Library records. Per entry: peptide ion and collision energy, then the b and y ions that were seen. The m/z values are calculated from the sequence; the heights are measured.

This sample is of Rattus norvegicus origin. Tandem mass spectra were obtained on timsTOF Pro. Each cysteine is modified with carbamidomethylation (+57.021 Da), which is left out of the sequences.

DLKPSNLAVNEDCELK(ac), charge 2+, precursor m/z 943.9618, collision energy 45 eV
-----
302.207  0.41 = y2
357.213  0.28 = b3
431.250  0.32 = y3
541.298  0.38 = b5
591.281  1.00 = y4
655.341  0.34 = b6
706.308  0.49 = y5
768.425  0.40 = b7
835.350  0.41 = y6
839.462  0.37 = b8
938.531  0.68 = b9
949.393  0.45 = y7
1048.462  0.60 = y8
1052.573  0.32 = b10
1119.499  0.14 = y9
1181.616  0.22 = b11
1232.583  0.37 = y10
1296.643  0.23 = b12
1585.716  0.06 = b14
1698.800  0.25 = b15
-----

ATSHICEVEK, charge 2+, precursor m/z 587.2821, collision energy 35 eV
-----
276.155  0.69 = y2
397.183  0.64 = b4
504.266  0.46 = y4
510.267  0.37 = b5
664.297  1.00 = y5
670.298  0.44 = b6
777.381  0.92 = y6
799.340  0.60 = b7
898.409  0.16 = b8
914.440  0.19 = y7
1001.472  0.40 = y8
-----

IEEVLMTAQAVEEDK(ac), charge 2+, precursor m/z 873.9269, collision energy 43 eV
-----
372.177  0.49 = b3
471.245  1.00 = b4
562.235  0.11 = y4
584.329  0.48 = b5
661.304  0.43 = y5
715.370  0.51 = b6
732.341  0.39 = y6
816.417  0.59 = b7
860.400  0.81 = y7
931.437  0.25 = y8
1032.484  0.51 = y9
1086.550  0.33 = b10
1163.525  0.18 = y10
1276.609  0.43 = y11
-----

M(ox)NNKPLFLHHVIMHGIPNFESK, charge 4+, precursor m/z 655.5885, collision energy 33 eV
-----
262.086  0.61 = b2
514.762  0.70 = y9^2
556.289  0.54 = b9^2
674.353  0.79 = b11^2
714.360  0.29 = b6
721.352  0.39 = y6
730.895  0.52 = b12^2
754.888  0.45 = y13^2
796.415  0.78 = b13^2
861.429  0.33 = b7
891.457  1.00 = y8
893.456  0.45 = b15^2
949.998  0.46 = b16^2
1028.516  0.36 = y9
1111.572  0.07 = b9
1159.556  0.07 = y10
-----

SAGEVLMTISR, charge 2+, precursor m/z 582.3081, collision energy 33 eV
-----
345.140  0.52 = b4
375.235  1.00 = y3
444.209  0.29 = b5
476.283  0.93 = y4
557.293  0.39 = b6
607.323  0.39 = y5
688.333  0.41 = b7
720.407  0.68 = y6
789.381  0.18 = b8
819.476  0.52 = y7
902.465  0.77 = b9
948.518  0.58 = y8
1005.540  0.35 = y9
-----

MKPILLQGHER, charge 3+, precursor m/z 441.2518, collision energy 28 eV
-----
313.654  0.37 = y5^2
357.195  0.26 = b3
370.196  0.28 = y6^2
441.220  0.49 = y3
483.280  0.21 = y8^2
498.242  0.48 = y4
531.806  0.36 = y9^2
595.854  0.28 = y10^2
626.300  0.77 = y5
739.385  1.00 = y6
852.469  0.38 = y7
965.553  0.22 = y8
1062.605  0.32 = y9
-----

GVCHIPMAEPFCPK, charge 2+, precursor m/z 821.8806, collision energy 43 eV
-----
244.166  0.41 = y2
317.128  0.63 = b3
404.196  0.54 = y3
454.187  0.69 = b4
551.265  0.51 = y4
567.271  1.00 = b5
648.317  0.52 = y5
664.324  0.44 = b6
777.360  0.40 = y6
848.397  0.56 = y7
866.401  0.41 = b8
979.438  0.34 = y8
995.444  0.07 = b9
1076.490  0.59 = y9
1189.574  0.07 = y10
1399.596  0.08 = b12
-----

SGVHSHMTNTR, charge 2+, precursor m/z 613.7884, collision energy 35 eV
-----
244.129  0.07 = b3
276.167  0.11 = y2
381.188  0.29 = b4
390.210  0.15 = y3
468.220  0.63 = b5
491.257  0.46 = y4
605.279  0.71 = b6
622.298  0.43 = y5
736.320  0.08 = b7
759.357  0.56 = y6
837.367  0.13 = b8
846.389  1.00 = y7
951.410  0.04 = b9
983.448  0.22 = y8
1052.458  0.08 = b10
1082.516  0.03 = y9
1139.537  0.03 = y10
-----